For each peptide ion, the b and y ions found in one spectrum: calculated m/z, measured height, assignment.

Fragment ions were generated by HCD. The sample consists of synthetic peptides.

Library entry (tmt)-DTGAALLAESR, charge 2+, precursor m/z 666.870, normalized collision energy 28
175.119 29 y1
262.151 100 y2
345.197 29 b1
446.245 9 b2
462.231 5 y4
503.266 5 b3
574.303 11 b4
575.315 8 y5
645.341 36 b5
688.399 5 y6
758.425 36 b6
759.436 15 y7
871.509 25 b7
887.495 12 y9
942.546 19 b8
988.542 22 y10
1071.588 36 b9
1158.620 7 b10

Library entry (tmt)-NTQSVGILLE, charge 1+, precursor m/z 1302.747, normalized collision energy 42
148.060 1 y1
261.145 2 y2
344.213 74 b1
445.261 56 b2
573.319 96 b3
660.351 100 b4
759.420 34 b5
816.441 86 b6
929.525 11 b7

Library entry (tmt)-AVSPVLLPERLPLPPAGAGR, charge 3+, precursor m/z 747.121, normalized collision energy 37
175.119 46 y1
232.140 4 y2
264.648 3 y6++
301.207 79 b1
303.178 3 y3
313.174 35 y7++
360.199 8 y4
400.276 62 b2
431.236 3 y5
474.785 2 y10++
487.308 68 b3
528.289 13 y6
552.835 62 y11++
584.361 1 b4
625.342 66 y7
646.400 84 b10++
665.883 32 y13++
683.429 83 b5
702.942 23 b11++
722.425 13 y14++
738.426 10 y8
751.469 14 b12++
778.967 7 y15++
796.513 88 b6
808.011 79 b13++
828.501 6 y16++
835.478 100 y9
856.537 3 b14++
877.028 51 y17++
909.597 56 b7
920.544 49 y18++
940.582 9 b16++
948.562 34 y10
969.093 8 b17++
970.078 38 y19++
1004.611 5 b18++
1033.122 18 b19++
1104.664 2 y11
1135.692 5 b9
1330.759 3 y13

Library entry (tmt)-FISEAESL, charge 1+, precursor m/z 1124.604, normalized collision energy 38
219.134 2 y2
377.239 100 b1
490.323 39 b2
577.355 27 b3
706.397 44 b4
777.434 19 b5
906.477 10 b6
993.509 2 b7

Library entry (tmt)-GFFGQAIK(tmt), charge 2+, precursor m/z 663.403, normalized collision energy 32
287.192 30 b1
376.276 100 y1
434.260 48 b2
489.360 41 y2
560.397 40 y3
581.328 38 b3
638.350 21 b4
688.456 15 y4
745.477 58 y5
766.409 45 b5
837.446 58 b6
892.545 47 y6
950.530 55 b7
1039.614 21 y7

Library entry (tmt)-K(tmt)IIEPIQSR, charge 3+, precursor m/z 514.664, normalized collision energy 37
175.119 35 y1
262.151 8 y2
294.218 31 b1++
300.677 3 y5++
350.760 41 b2++
390.210 7 y3
407.302 41 b3++
471.823 100 b4++
503.294 5 y4
520.349 61 b5++
576.891 37 b6++
587.428 7 b1
600.346 80 y5
640.921 14 b7++
684.437 14 b8++
729.389 25 y6
842.473 21 y7
942.639 7 b4
955.557 19 y8
1152.776 2 b6

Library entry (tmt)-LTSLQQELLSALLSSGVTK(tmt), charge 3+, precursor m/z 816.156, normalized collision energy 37
343.254 9 b1
376.276 64 y1
444.302 6 b2
477.323 96 y2
531.334 15 b3
576.392 30 y3
633.413 83 y4
644.418 43 b4
720.445 62 y5
772.477 85 b5
807.477 100 y6
900.535 26 b6
920.561 38 y7
1029.578 96 b7
1033.646 15 y8
1104.683 6 y9
1142.662 43 b8
1191.715 9 y10
1255.746 13 b9
1342.778 4 b10

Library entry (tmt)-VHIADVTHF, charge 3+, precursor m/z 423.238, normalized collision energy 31
166.086 4 y1
233.652 16 b2++
290.194 6 b3++
303.145 26 y2
325.713 6 b4++
329.239 33 b1
383.226 38 b5++
404.193 9 y3
432.761 3 b6++
466.298 100 b2
483.285 1 b7++
503.261 4 y4
579.382 4 b3
618.288 8 y5
650.419 2 b4
689.325 17 y6
765.446 10 b5
802.409 1 y7
864.514 3 b6
965.562 2 b7

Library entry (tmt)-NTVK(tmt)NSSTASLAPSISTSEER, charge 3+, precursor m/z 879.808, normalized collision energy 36
175.119 23 y1
304.162 21 y2
344.213 8 b1
433.204 2 y3
445.261 9 b2
451.297 8 b4++
503.246 6 y9++
508.319 10 b5++
520.236 4 y4
538.765 1 y10++
544.329 8 b3
551.835 12 b6++
595.351 18 b7++
621.284 6 y5
645.875 28 b8++
681.393 37 b9++
708.316 16 y6
724.909 81 b10++
781.451 45 b11++
816.970 67 b12++
821.400 7 y7
901.587 2 b4
908.432 15 y8
909.012 6 b14++
1005.485 100 y9
1009.070 2 b16++
1015.630 3 b5
1047.547 7 y18++
1076.522 41 y10
1097.082 2 y19++
1147.605 5 y20++
1167.631 1 b19++
1189.606 14 y11
1232.153 8 b20++
1276.638 19 y12
1290.742 3 b8
1347.675 11 y13
1361.779 3 b9
1448.723 8 y14
1535.755 4 y15
1561.895 3 b11
1622.787 3 y16
1632.932 5 b12

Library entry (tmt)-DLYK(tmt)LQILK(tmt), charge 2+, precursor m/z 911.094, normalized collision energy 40
345.197 90 b1
376.276 100 y1
458.281 51 b2
489.360 61 y2
489.805 10 b4++
546.347 10 b5++
600.926 12 y6++
602.444 35 y3
610.376 54 b6++
621.345 56 b3
666.918 14 b7++
682.458 8 y7++
723.460 3 b8++
730.502 39 y4
739.000 39 y8++
843.586 40 y5
978.602 92 b4
1091.687 49 b5
1200.844 11 y6
1219.745 82 b6
1332.829 29 b7
1363.908 8 y7
1445.913 11 b8
1476.992 7 y8

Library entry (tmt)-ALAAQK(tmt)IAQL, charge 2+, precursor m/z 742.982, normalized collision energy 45
132.102 2 y1
301.207 100 b1
414.291 58 b2
485.328 52 b3
521.345 24 b6++
556.366 30 b4
577.887 5 b7++
613.405 3 b8++
684.424 22 b5
801.540 3 y5
929.598 1 y6
1000.635 3 y7
1041.682 1 b6
1071.672 2 y8